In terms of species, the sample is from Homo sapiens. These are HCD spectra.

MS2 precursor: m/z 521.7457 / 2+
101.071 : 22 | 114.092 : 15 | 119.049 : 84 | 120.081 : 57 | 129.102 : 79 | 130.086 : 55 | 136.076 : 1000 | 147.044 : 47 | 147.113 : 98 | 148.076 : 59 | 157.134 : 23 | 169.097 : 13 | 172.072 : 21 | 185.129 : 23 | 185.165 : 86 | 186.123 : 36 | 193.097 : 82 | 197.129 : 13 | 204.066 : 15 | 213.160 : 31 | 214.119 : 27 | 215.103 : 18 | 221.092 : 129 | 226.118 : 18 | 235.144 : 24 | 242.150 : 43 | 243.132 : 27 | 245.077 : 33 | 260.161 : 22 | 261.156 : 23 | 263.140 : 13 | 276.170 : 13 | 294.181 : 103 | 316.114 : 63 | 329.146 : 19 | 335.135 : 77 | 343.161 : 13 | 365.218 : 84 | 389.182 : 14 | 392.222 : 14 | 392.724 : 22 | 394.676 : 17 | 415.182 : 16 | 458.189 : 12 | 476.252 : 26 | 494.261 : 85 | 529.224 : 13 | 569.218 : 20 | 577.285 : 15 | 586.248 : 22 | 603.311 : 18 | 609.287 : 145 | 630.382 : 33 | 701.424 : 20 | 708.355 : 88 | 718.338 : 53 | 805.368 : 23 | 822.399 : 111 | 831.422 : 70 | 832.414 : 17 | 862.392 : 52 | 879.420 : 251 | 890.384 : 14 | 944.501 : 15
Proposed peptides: {"YGNVDEAFK": "99%"}
Molecular formula: C47H67N11O16
Precursor mass error: +0.1 ppm
Share of listed intensity explained: 74%
Bond coverage: 8 of 8
Organism: Homo sapiens
Stretches of unproven order: none
Interpreted peaks:
147.11,y1
294.18,y2
365.22,y3
494.26,y4
609.29,y5
708.36,y6
822.40,y7
879.42,y8
221.09,b2
335.14,b3
129.10,y1-18
130.09,y1-17
276.17,y2-18
476.25,y4-18
805.37,y7-17
862.39,y8-17
193.10,a2
172.07,int. GN
186.12,int. NV-28
214.12,int. NV
215.10,int. VD
245.08,int. DE
316.11,int. DEA
329.15,int. NVD
415.18,int. VDEA
458.19,int. NVDE
120.08,F immonium
136.08,Y immonium